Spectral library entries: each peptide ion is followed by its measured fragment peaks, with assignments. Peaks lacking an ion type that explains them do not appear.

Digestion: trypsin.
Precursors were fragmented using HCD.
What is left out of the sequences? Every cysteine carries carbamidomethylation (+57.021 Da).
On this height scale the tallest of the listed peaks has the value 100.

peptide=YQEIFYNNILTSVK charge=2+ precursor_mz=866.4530
215.140   7 [LT internal]
228.135   6 [NI internal]
229.094   4 [NN internal]
240.099   6 [QE-H2O internal]
243.135   5 [EI internal]
258.109   14 [QE internal]
264.134   4 [a2]
275.103   26 [b2-NH3]
292.130   100 [b2]
333.214   13 [y3]
353.184   5 [QEI-H2O internal]
371.194   9 [QEI internal]
390.203   5 [EIF internal]
392.158   4 [YNN internal]
404.147   12 [b3-NH3]
421.172   74 [b3]
434.262   21 [y4]
506.264   6 [a4]
534.259   8 [b4]
539.225   5 [FYNN internal]
547.347   29 [y5]
660.434   7 [y6]
774.481   8 [y7]
888.519   27 [y8]
1034.554   4 [y9-NH3]
1051.581   38 [y9]
1181.634   5 [y10-NH3]
1198.650   60 [y10]
1311.736   25 [y11]
1422.772   4 [y12-H2O]
1440.780   33 [y12]
Match confidence: confident, 99%

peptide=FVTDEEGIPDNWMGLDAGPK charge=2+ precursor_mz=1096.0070
201.124   3 [VT internal]
217.082   8 [TD internal]
219.149   19 [a2]
244.166   5 [y2]
245.077   6 [DE internal]
247.145   15 [b2]
259.093   5 [EE internal]
301.188   5 [y3]
316.114   6 [EEG internal]
327.131   4 [PDN internal]
346.126   11 [TDE internal]
348.193   5 [b3]
372.225   20 [y4]
374.120   5 [DEE internal]
383.195   4 [GIPD internal]
431.141   7 [DEEG internal]
463.222   7 [b4]
475.166   8 [TDEE internal]
487.252   13 [y5]
592.262   6 [b5]
657.359   21 [y7]
760.319   7 [b7-H2O]
778.328   12 [b7]
788.399   13 [y8]
863.417   3 [a8]
873.398   4 [b8-H2O]
891.408   3 [b8]
974.479   4 [y9]
1088.523   11 [y10]
1089.519   12 [y10+i]
1203.545   4 [y11]
1204.549   4 [y11+i]
1282.587   3 [y12-H2O]
1300.601   100 [y12]
1470.720   6 [y14]
Match confidence: confident, 99%